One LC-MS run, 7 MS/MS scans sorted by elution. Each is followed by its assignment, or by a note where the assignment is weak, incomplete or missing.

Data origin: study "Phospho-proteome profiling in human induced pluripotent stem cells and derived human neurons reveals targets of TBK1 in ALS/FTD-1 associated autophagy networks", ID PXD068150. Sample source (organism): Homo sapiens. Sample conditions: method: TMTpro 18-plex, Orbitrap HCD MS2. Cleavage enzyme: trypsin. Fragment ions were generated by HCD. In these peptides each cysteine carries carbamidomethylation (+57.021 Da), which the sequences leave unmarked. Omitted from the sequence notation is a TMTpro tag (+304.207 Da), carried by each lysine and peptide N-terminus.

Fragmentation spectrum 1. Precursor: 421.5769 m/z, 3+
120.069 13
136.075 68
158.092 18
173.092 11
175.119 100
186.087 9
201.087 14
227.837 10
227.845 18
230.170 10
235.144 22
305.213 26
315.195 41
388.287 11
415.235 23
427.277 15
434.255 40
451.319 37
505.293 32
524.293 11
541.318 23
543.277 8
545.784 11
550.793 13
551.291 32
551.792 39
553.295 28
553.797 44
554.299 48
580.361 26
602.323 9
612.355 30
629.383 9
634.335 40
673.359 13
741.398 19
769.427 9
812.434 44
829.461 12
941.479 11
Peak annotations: 175.119 is y1, 812.434 is y7-17, 315.195 is y5(2+), 634.335 is b3, 434.255 is b1, 505.293 is b2, 612.355 is y5-17, 305.213 is cleaved tag, 415.235 is y7(2+), 541.318 is y4-17, 741.398 is y6-17, 158.092 is y1-17, 427.277 is y3-17, 201.087 is internal-AE, 829.461 is y7, 173.092 is internal-AE-28, 629.383 is y5, 186.087 is internal-AN
Leading candidate: EAEANLRR
Confidence: 99%
Matched intensity: 51%; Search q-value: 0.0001; Observed mass: 1261.709 Da

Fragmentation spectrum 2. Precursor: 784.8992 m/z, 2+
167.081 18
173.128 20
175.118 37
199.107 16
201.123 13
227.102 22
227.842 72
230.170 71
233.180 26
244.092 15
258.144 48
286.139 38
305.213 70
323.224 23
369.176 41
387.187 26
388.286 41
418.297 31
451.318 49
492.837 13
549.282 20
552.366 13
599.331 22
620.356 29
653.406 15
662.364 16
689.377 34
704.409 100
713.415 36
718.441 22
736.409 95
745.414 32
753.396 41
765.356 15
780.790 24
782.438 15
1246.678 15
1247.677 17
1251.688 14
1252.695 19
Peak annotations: 305.213 is cleaved tag, 451.318 is y1, 689.377 is b4-98, 418.297 is b1, 620.356 is b3, 718.441 is y4-64, 782.438 is y4
Leading candidate: LSDS[Phospho]PSM[Oxidation]K
Confidence: 90%
Matched intensity: 19%; Observed mass: 1567.784 Da

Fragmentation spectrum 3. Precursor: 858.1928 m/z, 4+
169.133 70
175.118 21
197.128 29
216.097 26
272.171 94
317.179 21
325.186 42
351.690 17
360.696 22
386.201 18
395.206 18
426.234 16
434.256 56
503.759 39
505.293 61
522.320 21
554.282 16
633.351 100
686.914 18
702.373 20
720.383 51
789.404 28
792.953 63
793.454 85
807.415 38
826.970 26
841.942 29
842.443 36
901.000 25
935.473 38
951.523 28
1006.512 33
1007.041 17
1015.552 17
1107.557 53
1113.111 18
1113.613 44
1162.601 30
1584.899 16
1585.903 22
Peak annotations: 633.351 is b3, 272.171 is y2, 793.454 is y12-98(2+) iso1, 169.133 is internal-PV-28, 792.953 is y12-98(2+), 505.293 is b2, 434.256 is b1, 1107.557 is b8, 720.383 is b4, 1113.613 is y18-98(2+) iso1, 325.186 is internal-PVQ, 807.415 is b5, 935.473 is b6, 842.443 is y12(2+) iso1, 1006.512 is b7, 197.128 is internal-PV, 841.942 is y12(2+), 789.404 is b5-18, 216.097 is internal-QS, 1585.903 is y12-98 iso1, 175.118 is y1, 702.373 is b4-18, 1113.111 is y18-98(2+), 686.914 is y10-98(2+), 1584.899 is y12-98, 426.234 is internal-TPVQ
Leading candidate: EAQSSQATPVQTSQPDSSNIVKVS[Phospho]PR
Confidence: 55%
Runners-up: EAQSSQATPVQTSQPDS[Phospho]SNIVKVSPR (20%); EAQSSQATPVQTSQPDSS[Phospho]NIVKVSPR (15%)
Observed mass: 3428.742 Da

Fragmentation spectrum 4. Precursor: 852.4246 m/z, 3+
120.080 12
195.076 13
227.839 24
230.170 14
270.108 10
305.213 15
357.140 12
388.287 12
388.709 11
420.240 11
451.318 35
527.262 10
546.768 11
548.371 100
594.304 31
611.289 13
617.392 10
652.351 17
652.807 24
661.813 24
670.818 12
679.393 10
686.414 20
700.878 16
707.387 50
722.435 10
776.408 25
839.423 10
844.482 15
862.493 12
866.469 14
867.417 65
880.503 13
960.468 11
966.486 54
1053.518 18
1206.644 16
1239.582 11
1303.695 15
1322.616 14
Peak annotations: 548.371 is y2, 867.417 is b5, 966.486 is b6, 707.387 is b4, 451.318 is y1, 594.304 is b3, 1053.518 is b7, 305.213 is cleaved tag, 1322.616 is b10-18, 862.493 is y6-98, 420.240 is b1, 1239.582 is b9, 960.468 is y6, 617.392 is y3-98, 679.393 is a4, 839.423 is a5
Leading candidate: DSSLCVSGETLAAGTSS[Phospho]PK
Confidence: 40%
Runners-up: DSSLCVSGETLAAGT[Phospho]SSPK (35%); DSSLCVSGET[Phospho]LAAGTSSPK (15%)
Observed mass: 2554.252 Da

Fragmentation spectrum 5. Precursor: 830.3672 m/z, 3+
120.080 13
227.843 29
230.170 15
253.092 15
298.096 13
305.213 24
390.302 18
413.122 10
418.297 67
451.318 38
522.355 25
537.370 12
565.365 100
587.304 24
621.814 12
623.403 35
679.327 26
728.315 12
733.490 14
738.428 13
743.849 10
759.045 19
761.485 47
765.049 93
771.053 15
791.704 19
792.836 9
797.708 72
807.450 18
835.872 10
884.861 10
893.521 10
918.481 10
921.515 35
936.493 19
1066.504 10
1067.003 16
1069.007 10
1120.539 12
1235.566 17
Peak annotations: 565.365 is b2, 797.708 is parent-98(3+), 418.297 is b1, 761.485 is b4, 451.318 is y1, 921.515 is b5, 623.403 is y3, 679.327 is b9-98(2+), 522.355 is y2, 587.304 is b7(2+), 305.213 is cleaved tag, 936.493 is y6-98, 807.450 is y5-98, 390.302 is a1, 253.092 is internal-HD, 733.490 is a4, 738.428 is y4, 298.096 is internal-CH, 120.080 is imm(F), 537.370 is a2, 728.315 is b9(2+), 621.814 is b8-98(2+), 884.861 is b12-98(2+), 893.521 is a5, 743.849 is b10-98(2+), 413.122 is internal-CHD, 792.836 is b10(2+)
Leading candidate: LFPVCHDS[Phospho]DES[Phospho]DTAK
Confidence: 99%
Matched intensity: 72%; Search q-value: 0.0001; Observed mass: 2488.080 Da

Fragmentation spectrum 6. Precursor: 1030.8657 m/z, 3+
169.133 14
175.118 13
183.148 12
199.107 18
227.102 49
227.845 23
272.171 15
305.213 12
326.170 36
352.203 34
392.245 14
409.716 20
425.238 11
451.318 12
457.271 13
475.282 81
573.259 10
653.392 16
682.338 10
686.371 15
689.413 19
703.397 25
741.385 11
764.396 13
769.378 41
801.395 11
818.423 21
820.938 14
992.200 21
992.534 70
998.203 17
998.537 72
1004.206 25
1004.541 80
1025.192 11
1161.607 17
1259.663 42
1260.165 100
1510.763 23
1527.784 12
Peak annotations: 1260.165 is y22(2+) iso1, 475.282 is b2-98, 227.102 is internal-PE, 1259.663 is y22(2+), 769.378 is b4, 326.170 is internal-VPE, 352.203 is y5(2+), 703.397 is y5, 1510.763 is y13-17, 818.423 is y6, 409.716 is y6(2+), 199.107 is internal-PE-28, 1161.607 is y20(2+), 998.203 is parent-98(3+), 686.371 is y5-17, 272.171 is y2, 392.245 is b1, 820.938 is y14(2+), 764.396 is y13(2+), 175.118 is y1, 1527.784 is y13, 305.213 is cleaved tag, 1025.192 is parent-17(3+), 425.238 is internal-VPEV, 801.395 is y6-17, 741.385 is a4, 573.259 is b2, 682.338 is internal-PEVVQE
Leading candidate: ST[Phospho]PVPEVVQELPLTSPVDDFRQPR
Confidence: 90%
Matched intensity: 65%; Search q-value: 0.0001; Observed mass: 3089.575 Da

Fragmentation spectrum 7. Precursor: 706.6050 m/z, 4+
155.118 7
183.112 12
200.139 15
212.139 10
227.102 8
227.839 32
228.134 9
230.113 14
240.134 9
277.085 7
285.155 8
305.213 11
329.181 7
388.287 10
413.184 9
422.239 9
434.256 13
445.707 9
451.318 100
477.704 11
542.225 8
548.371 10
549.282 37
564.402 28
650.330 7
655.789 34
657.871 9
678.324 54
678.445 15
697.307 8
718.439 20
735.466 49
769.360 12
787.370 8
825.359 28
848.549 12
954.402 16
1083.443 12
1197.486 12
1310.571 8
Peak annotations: 451.318 is y1, 678.324 is b3, 735.466 is y4, 549.282 is b2, 825.359 is b4, 564.402 is y2, 718.439 is y4-17, 954.402 is b5, 678.445 is y3, 200.139 is internal-NL-28, 434.256 is b1, 1197.486 is b7, 1083.443 is b6, 848.549 is y5, 305.213 is cleaved tag, 228.134 is internal-NL, 285.155 is internal-QVG, 1310.571 is b8, 650.330 is a3, 277.085 is internal-EM[Oxidation]
Leading candidate: EDEM[Oxidation]EENLT[Phospho]QVGSILGNLK
Confidence: 55%
Runners-up: EDEM[Oxidation]EENLTQVGS[Phospho]ILGNLK (40%)
Observed mass: 2822.391 Da